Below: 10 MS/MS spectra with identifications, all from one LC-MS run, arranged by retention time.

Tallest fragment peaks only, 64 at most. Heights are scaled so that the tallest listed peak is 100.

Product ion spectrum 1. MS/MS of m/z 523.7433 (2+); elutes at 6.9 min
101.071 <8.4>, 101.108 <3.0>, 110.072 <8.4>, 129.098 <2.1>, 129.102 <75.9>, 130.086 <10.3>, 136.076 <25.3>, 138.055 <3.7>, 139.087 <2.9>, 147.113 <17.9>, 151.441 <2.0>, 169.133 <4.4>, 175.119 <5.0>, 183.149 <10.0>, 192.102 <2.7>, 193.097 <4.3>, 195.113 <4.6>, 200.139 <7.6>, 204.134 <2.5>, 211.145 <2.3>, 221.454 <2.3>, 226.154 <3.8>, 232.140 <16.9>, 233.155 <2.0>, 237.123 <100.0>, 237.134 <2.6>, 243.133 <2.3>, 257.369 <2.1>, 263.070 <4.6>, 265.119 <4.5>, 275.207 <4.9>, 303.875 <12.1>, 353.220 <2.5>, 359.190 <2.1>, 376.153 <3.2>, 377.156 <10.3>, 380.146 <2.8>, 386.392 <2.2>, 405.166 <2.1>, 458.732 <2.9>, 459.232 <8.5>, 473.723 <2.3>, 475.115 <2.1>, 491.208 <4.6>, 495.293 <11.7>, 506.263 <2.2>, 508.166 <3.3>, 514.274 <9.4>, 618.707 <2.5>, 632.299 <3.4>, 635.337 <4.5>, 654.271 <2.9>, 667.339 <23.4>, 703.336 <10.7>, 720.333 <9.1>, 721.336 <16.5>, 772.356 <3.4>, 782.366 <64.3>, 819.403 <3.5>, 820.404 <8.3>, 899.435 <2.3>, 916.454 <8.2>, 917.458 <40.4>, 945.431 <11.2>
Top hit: TYDGDGYKK
How sure: near certain
Next best: none found
Fragment matches: imm K at 101.108, y1-H2O at 129.102, y1-NH3 at 130.086, imm Y at 136.076, y1 at 147.113, a2 at 237.123, b2 at 265.119, y2 at 275.207, b3 at 380.146, y4 at 495.293, y6 at 667.339, y7 at 782.366, y8 at 945.431

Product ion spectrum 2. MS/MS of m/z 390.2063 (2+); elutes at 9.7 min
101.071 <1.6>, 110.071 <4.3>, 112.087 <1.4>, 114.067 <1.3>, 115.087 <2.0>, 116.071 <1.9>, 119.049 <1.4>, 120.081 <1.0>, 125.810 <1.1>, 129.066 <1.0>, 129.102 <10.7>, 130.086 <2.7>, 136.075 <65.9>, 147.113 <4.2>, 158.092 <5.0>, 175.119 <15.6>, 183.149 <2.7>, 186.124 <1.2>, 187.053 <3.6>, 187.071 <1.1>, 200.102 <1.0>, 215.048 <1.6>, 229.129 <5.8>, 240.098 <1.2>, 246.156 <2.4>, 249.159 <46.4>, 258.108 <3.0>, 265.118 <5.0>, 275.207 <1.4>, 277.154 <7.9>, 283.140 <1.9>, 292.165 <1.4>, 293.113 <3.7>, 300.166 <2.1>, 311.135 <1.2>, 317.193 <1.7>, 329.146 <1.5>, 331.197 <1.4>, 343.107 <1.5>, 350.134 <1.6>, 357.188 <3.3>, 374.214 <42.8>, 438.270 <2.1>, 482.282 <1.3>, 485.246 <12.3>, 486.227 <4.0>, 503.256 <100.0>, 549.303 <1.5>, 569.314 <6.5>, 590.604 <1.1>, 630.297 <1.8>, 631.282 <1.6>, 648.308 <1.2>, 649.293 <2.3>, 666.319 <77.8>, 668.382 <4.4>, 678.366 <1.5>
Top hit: IYEGAAR
How sure: near certain
Next best: none found
Fragment matches: int(GA-CO) at 101.071, imm R-NH3 at 112.087, int(GA) at 129.066, imm Y at 136.075, y1-NH3 at 158.092, y1 at 175.119, int(EG) at 187.071, int(GAA) at 200.102, y2-NH3 at 229.129, int(EGA-H2O) at 240.098, y2 at 246.156, a2 at 249.159, int(EGA) at 258.108, int(YE-CO) at 265.118, b2 at 277.154, int(YE) at 293.113, y3-NH3 at 300.166, y3 at 317.193, int(EGAA) at 329.146, int(YEG) at 350.134, y4-NH3 at 357.188, y4 at 374.214, y5-H2O at 485.246, y5-NH3 at 486.227, y5 at 503.256, y6-H2O at 648.308, y6-NH3 at 649.293, y6 at 666.319

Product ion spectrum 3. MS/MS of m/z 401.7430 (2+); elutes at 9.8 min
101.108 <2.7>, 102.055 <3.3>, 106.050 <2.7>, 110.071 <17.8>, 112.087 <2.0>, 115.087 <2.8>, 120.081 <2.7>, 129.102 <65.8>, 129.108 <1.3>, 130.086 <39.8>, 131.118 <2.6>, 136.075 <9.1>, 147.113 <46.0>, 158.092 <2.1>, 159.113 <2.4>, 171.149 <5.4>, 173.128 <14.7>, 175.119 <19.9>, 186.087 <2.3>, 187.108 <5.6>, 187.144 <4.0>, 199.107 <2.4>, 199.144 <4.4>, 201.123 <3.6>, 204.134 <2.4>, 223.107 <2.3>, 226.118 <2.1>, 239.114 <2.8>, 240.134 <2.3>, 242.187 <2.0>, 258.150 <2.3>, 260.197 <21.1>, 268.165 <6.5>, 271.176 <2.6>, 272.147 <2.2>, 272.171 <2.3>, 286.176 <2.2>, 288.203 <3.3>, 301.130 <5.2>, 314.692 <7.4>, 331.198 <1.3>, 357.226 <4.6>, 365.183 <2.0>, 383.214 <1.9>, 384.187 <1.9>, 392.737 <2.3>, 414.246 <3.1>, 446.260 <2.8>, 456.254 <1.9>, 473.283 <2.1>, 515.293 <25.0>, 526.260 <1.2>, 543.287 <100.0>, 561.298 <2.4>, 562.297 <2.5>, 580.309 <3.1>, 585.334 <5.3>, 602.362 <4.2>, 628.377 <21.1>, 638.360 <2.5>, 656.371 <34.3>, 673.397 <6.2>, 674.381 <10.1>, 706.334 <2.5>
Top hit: SLRGELK
How sure: very likely
Next best: none found
Fragment matches: imm K at 101.108, imm E at 102.055, imm R-NH3 at 112.087, y1-H2O at 129.102, y1-NH3 at 130.086, y1 at 147.113, a2 at 173.128, b2 at 201.123, y2-H2O at 242.187, y2 at 260.197, b5^2+ at 272.147, b3 at 357.226, prec-H2O^2+ at 392.737, b4 at 414.246, y4 at 446.260, int(LRGE) at 456.254, a5 at 515.293, b5-NH3 at 526.260, b5 at 543.287, y5-NH3 at 585.334, y5 at 602.362, a6 at 628.377, b6-H2O at 638.360, b6 at 656.371

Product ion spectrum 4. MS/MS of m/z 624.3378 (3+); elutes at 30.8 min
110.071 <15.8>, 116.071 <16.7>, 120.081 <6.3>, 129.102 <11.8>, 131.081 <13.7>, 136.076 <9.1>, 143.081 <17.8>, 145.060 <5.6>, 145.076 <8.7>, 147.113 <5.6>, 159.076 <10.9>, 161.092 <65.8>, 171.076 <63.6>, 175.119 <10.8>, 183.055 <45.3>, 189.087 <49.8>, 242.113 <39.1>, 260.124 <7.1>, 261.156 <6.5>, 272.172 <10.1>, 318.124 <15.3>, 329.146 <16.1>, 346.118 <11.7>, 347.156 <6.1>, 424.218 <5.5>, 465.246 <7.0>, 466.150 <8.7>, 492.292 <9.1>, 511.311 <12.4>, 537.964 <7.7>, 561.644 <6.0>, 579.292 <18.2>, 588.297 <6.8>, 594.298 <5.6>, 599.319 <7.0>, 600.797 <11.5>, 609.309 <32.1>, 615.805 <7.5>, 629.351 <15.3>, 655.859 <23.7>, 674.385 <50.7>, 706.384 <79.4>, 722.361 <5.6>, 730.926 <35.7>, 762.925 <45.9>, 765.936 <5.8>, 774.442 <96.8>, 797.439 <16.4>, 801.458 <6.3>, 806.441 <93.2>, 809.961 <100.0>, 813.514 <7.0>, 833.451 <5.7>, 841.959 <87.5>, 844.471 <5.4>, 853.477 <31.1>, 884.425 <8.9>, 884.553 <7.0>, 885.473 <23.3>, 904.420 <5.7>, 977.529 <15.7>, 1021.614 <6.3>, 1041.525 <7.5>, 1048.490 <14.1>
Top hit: TSASLTIRPM[Oxidation]PAHFIGR
How sure: near certain
Next best: none found
Fragment matches: imm H at 110.071, imm F at 120.081, int(SA-CO) at 131.081, int(SA) at 159.076, a2 at 161.092, b2-H2O at 171.076, y1 at 175.119, b2 at 189.087, b3-H2O at 242.113, b3 at 260.124, b4-H2O at 329.146, b4 at 347.156, y4 at 492.292, y14^3+ at 537.964, y15^3+ at 561.644, y10^2+ at 599.319, y5 at 629.351, y11^2+ at 655.859, y12-CH4SO^2+ at 674.385, y12^2+ at 706.384, y13-CH4SO^2+ at 730.926, y13^2+ at 762.925, y14-CH4SO^2+ at 774.442, y7 at 797.439, y14^2+ at 806.441, y15-CH4SO^2+ at 809.961, y15-NH3^2+ at 833.451, y15^2+ at 841.959, y16-CH4SO^2+ at 853.477, y16^2+ at 885.473, y9-CH4SO at 977.529, y9 at 1041.525

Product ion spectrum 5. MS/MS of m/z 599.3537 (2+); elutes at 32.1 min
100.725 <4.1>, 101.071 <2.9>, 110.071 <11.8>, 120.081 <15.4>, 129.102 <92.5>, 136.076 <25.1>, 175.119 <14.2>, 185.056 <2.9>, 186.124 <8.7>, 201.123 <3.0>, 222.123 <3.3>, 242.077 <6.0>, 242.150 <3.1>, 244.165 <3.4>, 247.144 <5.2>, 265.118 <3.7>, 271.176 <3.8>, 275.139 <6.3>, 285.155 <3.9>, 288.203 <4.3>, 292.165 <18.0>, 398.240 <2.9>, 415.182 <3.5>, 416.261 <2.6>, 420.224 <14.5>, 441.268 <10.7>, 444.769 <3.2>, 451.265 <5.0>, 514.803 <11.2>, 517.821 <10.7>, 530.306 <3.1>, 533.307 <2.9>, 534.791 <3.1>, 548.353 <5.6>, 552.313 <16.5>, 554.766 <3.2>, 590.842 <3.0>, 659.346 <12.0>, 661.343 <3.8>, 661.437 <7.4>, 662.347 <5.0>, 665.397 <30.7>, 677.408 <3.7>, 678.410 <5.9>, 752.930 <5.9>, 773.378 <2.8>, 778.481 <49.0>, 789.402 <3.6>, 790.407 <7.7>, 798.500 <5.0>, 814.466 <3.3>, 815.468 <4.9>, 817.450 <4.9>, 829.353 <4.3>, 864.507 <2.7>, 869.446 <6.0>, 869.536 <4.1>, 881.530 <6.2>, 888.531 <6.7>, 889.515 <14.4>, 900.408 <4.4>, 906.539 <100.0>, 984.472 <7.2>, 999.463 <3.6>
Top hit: YKQLLTYIR
How sure: near certain
Next best: none found
Fragment matches: imm Q at 101.071, imm Y at 136.076, y1 at 175.119, int(QL) at 242.150, int(TY) at 265.118, y2-NH3 at 271.176, b2-NH3 at 275.139, y2 at 288.203, b2 at 292.165, b3 at 420.224, y7-H2O^2+ at 444.769, y3 at 451.265, y8^2+ at 517.821, b4 at 533.307, y4 at 552.313, prec-NH3^2+ at 590.842, y5 at 665.397, y6 at 778.481, y7-H2O at 888.531, y7-NH3 at 889.515, y7 at 906.539

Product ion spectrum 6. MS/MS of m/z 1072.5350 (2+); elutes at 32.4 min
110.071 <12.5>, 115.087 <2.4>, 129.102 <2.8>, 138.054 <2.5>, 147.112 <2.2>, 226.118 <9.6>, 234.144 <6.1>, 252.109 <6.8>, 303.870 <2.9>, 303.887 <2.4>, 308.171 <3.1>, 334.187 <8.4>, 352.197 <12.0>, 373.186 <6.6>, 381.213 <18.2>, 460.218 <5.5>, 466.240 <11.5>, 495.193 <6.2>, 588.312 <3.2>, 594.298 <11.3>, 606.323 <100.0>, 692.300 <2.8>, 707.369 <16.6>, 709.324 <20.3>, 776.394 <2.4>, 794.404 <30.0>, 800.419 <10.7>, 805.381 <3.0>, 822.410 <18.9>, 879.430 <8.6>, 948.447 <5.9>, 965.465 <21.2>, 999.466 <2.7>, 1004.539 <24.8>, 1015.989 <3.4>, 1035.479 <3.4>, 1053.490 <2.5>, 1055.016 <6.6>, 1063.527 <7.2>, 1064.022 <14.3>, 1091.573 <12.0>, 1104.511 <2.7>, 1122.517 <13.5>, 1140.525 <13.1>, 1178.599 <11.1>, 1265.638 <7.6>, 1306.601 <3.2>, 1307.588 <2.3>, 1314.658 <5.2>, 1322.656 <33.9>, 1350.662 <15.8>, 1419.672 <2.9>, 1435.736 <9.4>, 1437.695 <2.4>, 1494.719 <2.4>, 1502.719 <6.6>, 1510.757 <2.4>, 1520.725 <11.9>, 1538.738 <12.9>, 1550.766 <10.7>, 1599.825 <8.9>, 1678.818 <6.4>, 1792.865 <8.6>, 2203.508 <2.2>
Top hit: LTHNQDLGSSSPISTPQFSK
How sure: near certain
Next best: none found
Fragment matches: imm H at 110.071, y1-H2O at 129.102, y1 at 147.112, int(PQ) at 226.118, y2 at 234.144, int(HN) at 252.109, b3-H2O at 334.187, b3 at 352.197, int(PQF) at 373.186, y3 at 381.213, int(PQFS) at 460.218, b4 at 466.240, int(HNQD) at 495.193, y5-H2O at 588.312, b5 at 594.298, y5 at 606.323, b6-NH3 at 692.300, y6 at 707.369, b6 at 709.324, y7-H2O at 776.394, y7 at 794.404, b7-NH3 at 805.381, b7 at 822.410, b8 at 879.430, b9-H2O at 948.447, y18^2+ at 965.465, y9 at 1004.539, y19^2+ at 1015.989, b10-H2O at 1035.479, b10 at 1053.490, prec-H2O^2+ at 1063.527, prec-NH3^2+ at 1064.022, y10 at 1091.573, b11-H2O at 1122.517, b11 at 1140.525, y11 at 1178.599, y12 at 1265.638, y13 at 1322.656, b13 at 1350.662, b14-H2O at 1419.672, y14 at 1435.736, b14 at 1437.695, b15-H2O at 1520.725, b15 at 1538.738, y15 at 1550.766, y16 at 1678.818, y17 at 1792.865

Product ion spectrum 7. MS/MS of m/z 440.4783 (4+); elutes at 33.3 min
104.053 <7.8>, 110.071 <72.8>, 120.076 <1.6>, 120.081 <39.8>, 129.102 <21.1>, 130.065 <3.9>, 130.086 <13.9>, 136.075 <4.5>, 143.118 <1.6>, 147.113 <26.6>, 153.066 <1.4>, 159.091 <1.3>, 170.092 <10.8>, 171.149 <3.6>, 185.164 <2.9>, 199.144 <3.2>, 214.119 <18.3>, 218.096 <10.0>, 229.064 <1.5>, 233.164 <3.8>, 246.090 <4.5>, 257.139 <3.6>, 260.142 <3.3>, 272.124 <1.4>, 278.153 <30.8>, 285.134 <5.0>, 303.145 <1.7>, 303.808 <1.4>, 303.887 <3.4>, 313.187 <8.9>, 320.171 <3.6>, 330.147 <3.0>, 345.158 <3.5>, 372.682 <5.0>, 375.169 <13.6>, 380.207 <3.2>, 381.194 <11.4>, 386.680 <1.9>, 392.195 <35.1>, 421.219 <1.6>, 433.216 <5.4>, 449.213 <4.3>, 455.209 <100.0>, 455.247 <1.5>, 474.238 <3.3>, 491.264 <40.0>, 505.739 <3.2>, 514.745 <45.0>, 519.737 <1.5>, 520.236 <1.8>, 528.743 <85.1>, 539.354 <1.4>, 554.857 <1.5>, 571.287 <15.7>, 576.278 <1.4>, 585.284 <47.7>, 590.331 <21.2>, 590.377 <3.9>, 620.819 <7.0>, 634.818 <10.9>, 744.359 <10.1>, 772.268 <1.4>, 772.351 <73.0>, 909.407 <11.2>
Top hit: YREWHHFLVVNMK
How sure: near certain
Next best: none found
Fragment matches: imm M at 104.053, imm H at 110.071, imm F at 120.081, y1-H2O at 129.102, y1-NH3 at 130.086, imm Y at 136.075, y1 at 147.113, imm W at 159.091, int(VV-CO) at 171.149, int(VV) at 199.144, int(VN) at 214.119, int(NM-CO) at 218.096, int(NM) at 246.090, int(HF-CO) at 257.139, y2-H2O at 260.142, y2 at 278.153, int(HF) at 285.134, b2-NH3 at 303.145, b6^3+ at 303.808, int(VVN) at 313.187, b2 at 320.171, int(VNM) at 345.158, y3-NH3 at 375.169, b5^2+ at 386.680, y3 at 392.195, a3 at 421.219, b3 at 449.213, b6^2+ at 455.209, y4-NH3 at 474.238, y4 at 491.264, b7-H2O^2+ at 519.737, b7-H2O^2+ iso1 at 520.236, b7^2+ at 528.743, b8-H2O^2+ at 576.278, b8^2+ at 585.284, y5 at 590.331, b9^2+ at 634.818, a5 at 744.359, b5 at 772.351, b6 at 909.407

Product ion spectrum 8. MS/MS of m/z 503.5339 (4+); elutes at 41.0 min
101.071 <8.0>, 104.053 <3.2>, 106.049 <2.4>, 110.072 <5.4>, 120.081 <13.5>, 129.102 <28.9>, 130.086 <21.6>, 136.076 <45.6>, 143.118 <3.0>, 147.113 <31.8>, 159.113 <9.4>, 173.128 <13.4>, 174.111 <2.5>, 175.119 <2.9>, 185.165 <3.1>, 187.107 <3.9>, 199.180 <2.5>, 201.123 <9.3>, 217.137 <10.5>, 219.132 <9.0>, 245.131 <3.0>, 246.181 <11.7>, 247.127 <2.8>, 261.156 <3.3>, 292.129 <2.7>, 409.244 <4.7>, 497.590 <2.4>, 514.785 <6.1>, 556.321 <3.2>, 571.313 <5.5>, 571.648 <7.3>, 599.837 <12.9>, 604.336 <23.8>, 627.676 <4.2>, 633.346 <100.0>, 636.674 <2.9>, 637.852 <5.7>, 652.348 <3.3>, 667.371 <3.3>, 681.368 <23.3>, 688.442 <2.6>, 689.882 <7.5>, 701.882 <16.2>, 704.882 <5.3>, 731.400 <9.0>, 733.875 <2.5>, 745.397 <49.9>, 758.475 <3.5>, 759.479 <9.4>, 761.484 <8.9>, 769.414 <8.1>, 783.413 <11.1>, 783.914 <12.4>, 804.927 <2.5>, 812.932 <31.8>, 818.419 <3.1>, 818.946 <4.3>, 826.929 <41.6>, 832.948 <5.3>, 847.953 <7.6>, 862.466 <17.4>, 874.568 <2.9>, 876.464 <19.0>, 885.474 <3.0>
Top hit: ISVFRPGLRDVAYQYVK
How sure: very likely
Next best: none found
Fragment matches: imm Q at 101.071, imm F at 120.081, y1-H2O at 129.102, y1-NH3 at 130.086, imm Y at 136.076, y1 at 147.113, a2 at 173.128, b2 at 201.123, y2 at 246.181, y3 at 409.244, y15^3+ at 604.336, y16^3+ at 633.346, y12^2+ at 704.882, y14-NH3^2+ at 847.953

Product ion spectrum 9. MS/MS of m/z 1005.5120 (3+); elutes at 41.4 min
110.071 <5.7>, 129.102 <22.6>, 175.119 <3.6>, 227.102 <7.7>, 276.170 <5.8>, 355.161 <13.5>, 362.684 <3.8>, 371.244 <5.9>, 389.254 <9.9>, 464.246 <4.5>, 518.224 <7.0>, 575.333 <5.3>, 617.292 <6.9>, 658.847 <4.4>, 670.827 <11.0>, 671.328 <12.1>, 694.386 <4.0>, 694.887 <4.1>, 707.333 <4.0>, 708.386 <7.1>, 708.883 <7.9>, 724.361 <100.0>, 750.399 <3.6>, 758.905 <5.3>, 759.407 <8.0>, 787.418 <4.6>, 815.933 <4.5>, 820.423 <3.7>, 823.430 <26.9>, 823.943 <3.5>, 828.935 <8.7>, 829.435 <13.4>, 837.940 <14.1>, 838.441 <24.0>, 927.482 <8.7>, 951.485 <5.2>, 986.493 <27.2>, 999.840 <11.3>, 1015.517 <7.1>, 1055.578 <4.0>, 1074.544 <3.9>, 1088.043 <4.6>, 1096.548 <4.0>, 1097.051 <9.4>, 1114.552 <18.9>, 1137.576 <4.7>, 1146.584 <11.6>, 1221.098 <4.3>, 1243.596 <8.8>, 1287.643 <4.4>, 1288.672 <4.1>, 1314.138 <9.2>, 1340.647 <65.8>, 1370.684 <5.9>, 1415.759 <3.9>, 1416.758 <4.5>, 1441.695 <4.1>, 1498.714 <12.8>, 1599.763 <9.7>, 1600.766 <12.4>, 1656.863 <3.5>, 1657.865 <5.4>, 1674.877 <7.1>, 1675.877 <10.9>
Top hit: KFIWTNHKFNVTGTPEQYVPYSTTR
How sure: near certain
Next best: none found
Fragment matches: imm H at 110.071, y1 at 175.119, int(PE) at 227.102, b2 at 276.170, int(PEQ) at 355.161, y6^2+ at 362.684, b3-H2O at 371.244, b3 at 389.254, y4 at 464.246, int(PEQY) at 518.224, b4 at 575.333, int(PEQYV) at 617.292, b10^2+ at 658.847, y11^2+ at 670.827, y11^2+ iso1 at 671.328, y6-NH3 at 707.333, b11^2+ at 708.386, b11^2+ iso1 at 708.883, y6 at 724.361, b12-NH3^2+ at 750.399, b12^2+ at 758.905, b12^2+ iso1 at 759.407, b13^2+ at 787.418, y7 at 823.430, b14-H2O^2+ at 828.935, b14-NH3^2+ at 829.435, b14^2+ at 837.940, b14^2+ iso1 at 838.441, b7 at 927.482, y8 at 986.493, prec-NH3^3+ at 999.840, b8 at 1055.578, b18-NH3^2+ at 1088.043, b18^2+ at 1096.548, b18^2+ iso1 at 1097.051, y9 at 1114.552, b19-NH3^2+ at 1137.576, y10 at 1243.596, y11 at 1340.647, b11 at 1415.759, b11 iso1 at 1416.758, y12 at 1441.695, y13 at 1498.714, y14 at 1599.763, y14 iso1 at 1600.766, b14-H2O at 1656.863, b14-H2O iso1 at 1657.865, b14 at 1674.877, b14 iso1 at 1675.877

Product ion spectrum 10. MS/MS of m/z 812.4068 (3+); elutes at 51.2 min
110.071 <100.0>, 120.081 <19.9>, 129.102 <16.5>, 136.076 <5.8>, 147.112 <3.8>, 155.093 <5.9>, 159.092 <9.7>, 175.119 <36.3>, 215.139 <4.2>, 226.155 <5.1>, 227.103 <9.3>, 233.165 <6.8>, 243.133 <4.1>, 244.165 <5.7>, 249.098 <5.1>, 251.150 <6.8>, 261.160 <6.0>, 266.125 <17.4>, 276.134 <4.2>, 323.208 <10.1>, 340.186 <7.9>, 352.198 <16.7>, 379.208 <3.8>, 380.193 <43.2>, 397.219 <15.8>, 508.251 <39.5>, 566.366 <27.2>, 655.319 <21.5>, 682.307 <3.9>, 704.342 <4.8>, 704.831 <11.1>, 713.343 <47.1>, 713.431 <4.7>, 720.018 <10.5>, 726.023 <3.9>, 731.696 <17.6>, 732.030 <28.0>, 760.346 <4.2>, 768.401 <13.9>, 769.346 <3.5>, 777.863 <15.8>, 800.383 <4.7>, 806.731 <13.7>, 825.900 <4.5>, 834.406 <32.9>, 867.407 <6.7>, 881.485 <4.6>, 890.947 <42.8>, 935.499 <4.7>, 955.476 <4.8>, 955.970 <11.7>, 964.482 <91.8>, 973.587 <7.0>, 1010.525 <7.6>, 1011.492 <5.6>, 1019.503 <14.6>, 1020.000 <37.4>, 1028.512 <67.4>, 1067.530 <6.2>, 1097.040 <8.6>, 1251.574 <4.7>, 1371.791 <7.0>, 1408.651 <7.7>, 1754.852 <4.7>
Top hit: [Acetyl]-SLHQFLLEPITC[Carbamidomethyl]HAWNRDR
How sure: very likely
Next best: none found
Fragment matches: imm H at 110.071, imm F at 120.081, imm W at 159.092, y1 at 175.119, a2 at 215.139, int(EP) at 227.103, int(FL-CO) at 233.165, b2 at 243.133, int(LH) at 251.150, int(FL) at 261.160, int(HQ) at 266.125, int(QF) at 276.134, int(LEP) at 340.186, a3 at 352.198, int(LHQ) at 379.208, b3 at 380.193, b4 at 508.251, b5 at 655.319, y11-H2O^2+ at 704.342, y11-NH3^2+ at 704.831, y11^2+ at 713.343, y17^3+ at 731.696, y17^3+ iso1 at 732.030, b6 at 768.401, y12-NH3^2+ at 769.346, y12^2+ at 777.863, y6-NH3 at 800.383, prec-NH3^3+ at 806.731, y13-NH3^2+ at 825.900, y13^2+ at 834.406, b7 at 881.485, y14^2+ at 890.947, y15-H2O^2+ at 955.476, y15-NH3^2+ at 955.970, y15^2+ at 964.482, b8 at 1010.525, y16-H2O^2+ at 1019.503, y16-NH3^2+ at 1020.000, y16^2+ at 1028.512, y17^2+ at 1097.040, y11-NH3 at 1408.651

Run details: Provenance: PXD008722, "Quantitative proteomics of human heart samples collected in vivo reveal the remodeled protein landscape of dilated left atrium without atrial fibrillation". The sample derives from Homo sapiens. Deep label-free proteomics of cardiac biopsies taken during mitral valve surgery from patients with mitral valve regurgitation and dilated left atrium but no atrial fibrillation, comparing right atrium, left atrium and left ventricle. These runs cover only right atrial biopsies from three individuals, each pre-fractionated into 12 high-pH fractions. Recorded for this sample: material: right atrium biopsy; clinical group: mitral valve regurgitation; fraction: 6. Enzymatic digestion was performed using trypsin. Fragment spectra were generated by HCD and measured on Q Exactive.